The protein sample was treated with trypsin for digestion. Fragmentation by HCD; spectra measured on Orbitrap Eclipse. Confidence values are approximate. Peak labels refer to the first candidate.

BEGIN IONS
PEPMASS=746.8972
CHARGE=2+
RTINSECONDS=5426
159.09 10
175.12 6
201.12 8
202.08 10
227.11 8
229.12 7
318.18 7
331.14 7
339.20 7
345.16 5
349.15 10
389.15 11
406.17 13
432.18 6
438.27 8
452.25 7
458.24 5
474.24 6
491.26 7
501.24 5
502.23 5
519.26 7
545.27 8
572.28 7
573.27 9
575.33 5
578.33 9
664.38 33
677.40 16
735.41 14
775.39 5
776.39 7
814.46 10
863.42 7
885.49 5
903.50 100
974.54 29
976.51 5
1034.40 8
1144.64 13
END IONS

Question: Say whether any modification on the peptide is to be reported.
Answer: Modifications to report: none.

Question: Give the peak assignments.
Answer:
227.11  y2
664.38  y6
735.41  y7
903.50  y9
452.25  y9 2+
974.54  y10
1144.64  y12
202.08  b2
349.15  b3
406.17  b4
519.26  b5
331.14  b3-H2O
389.15  b4-NH3
501.24  b5-H2O
502.23  b5-NH3
572.28  b6-H2O
573.27  b6-NH3
491.26  a5
318.18  FGL internal
339.20  PLQ internal
438.27  PLQV internal
575.33  PLQVH internal
578.33  PAAPLQ internal

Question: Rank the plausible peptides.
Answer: NSFGLAPAAPLQVHA
Chance of being right: 99%